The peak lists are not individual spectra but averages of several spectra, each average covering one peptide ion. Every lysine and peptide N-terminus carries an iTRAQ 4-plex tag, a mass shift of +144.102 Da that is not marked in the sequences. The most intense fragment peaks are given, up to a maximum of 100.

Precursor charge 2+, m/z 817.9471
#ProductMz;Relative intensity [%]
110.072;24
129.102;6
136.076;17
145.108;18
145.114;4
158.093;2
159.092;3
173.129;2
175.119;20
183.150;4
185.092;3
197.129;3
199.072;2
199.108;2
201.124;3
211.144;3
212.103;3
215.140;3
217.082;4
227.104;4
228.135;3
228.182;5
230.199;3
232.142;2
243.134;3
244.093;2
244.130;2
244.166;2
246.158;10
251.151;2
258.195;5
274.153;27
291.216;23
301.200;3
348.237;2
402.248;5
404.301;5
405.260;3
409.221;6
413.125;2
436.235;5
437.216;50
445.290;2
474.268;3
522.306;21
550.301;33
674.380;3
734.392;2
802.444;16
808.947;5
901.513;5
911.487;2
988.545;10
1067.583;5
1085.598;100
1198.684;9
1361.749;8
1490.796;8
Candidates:
* EYLPSVGASIGIER	99%
Order taken from the database: G7-A8, S9-I10, G11-E13
Peak assignments:
y1+ 175.119
y4+ 474.268
y6+ 674.380
y8+ 802.444
y9+ 901.513
y10+ 988.545
y11+ 1085.598
y12+ 1198.684
y13+ 1361.749
b1+ 274.153
b2+ 437.216
b3+ 550.301
b5+ 734.392
y1-NH3+ 158.093
y11-H2O+ 1067.583
a1+ 246.158
a2+ 409.221
a3+ 522.306
prec-H2O++ 808.947
int(SI-CO) 173.129
int(LP-CO) 183.150
int(PS) 185.092
int(SI) 201.124
int(LP) 211.144
int(IE-CO) 215.140
int(VGA) 228.135
int(IE) 243.134
int(SVG) 244.130
immonium Y 136.076
tag ion 145.108

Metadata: The analysed material came from Plasmodium falciparum. The spectra were recorded with HCD fragmentation.